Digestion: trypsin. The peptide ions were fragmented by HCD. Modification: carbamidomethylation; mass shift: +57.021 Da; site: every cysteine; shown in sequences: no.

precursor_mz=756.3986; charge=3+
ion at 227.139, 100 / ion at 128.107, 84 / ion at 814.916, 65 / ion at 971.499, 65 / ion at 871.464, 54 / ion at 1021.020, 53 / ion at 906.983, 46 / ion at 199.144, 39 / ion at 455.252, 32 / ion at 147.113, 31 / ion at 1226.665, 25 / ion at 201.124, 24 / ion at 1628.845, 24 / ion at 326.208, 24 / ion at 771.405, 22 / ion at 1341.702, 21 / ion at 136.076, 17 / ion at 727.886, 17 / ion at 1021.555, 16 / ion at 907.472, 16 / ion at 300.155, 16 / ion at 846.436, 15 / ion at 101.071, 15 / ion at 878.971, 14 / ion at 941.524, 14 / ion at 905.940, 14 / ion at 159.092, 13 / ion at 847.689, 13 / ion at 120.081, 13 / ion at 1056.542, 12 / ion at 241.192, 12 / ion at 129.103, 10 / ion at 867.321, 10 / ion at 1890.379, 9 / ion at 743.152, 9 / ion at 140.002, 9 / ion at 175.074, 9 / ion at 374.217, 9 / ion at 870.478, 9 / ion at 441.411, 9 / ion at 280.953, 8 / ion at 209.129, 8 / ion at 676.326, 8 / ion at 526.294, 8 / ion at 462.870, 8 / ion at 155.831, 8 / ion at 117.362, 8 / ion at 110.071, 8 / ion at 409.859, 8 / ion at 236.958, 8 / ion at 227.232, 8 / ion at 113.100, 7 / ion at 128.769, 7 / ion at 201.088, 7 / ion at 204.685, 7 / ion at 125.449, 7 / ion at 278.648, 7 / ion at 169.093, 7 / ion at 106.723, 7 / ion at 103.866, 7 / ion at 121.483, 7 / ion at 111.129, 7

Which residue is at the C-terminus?
Lysine, i.e. K.

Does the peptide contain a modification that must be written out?
Yes. The peptide carries the following: acetylation on the N-terminus.

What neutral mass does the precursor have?
2266.174 Da. Working: subtract the proton mass 1.00728 from the m/z, then multiply by 3.

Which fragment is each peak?
| m/z | ion |
|---|---|
| 147.113 | y1 +K |
| 870.478 | y7 |
| 941.524 | y8 +A |
| 1226.665 | y11 +GDL |
| 1341.702 | y12 +D |
| 727.886 | y13++ +L |
| 771.405 | y14++ +S |
| 1628.845 | y15 +S |
| 814.916 | y15++ |
| 871.464 | y16++ +L |
| 906.983 | y17++ +A |
| 971.499 | y18++ +E |
| 1021.020 | y19++ +V |
| 1056.542 | y20++ +A |
| 227.139 | b2 +(ac)-LA |
| 326.208 | b3 +V |
| 455.252 | b4 +E |
| 526.294 | b5 +A |
| 129.103 | y1-H2O |
| 209.129 | b2-H2O |
| 128.107 | a1 |
| 199.144 | a2 |
| 201.088 | int(EA) |
| 201.124 | int(LS) |
| 300.155 | int(AVE) |
| 136.076 | immonium Y |

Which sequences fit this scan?
(ac)-LAVEALSSLDGDLAGRYYALK
Certainty: 99%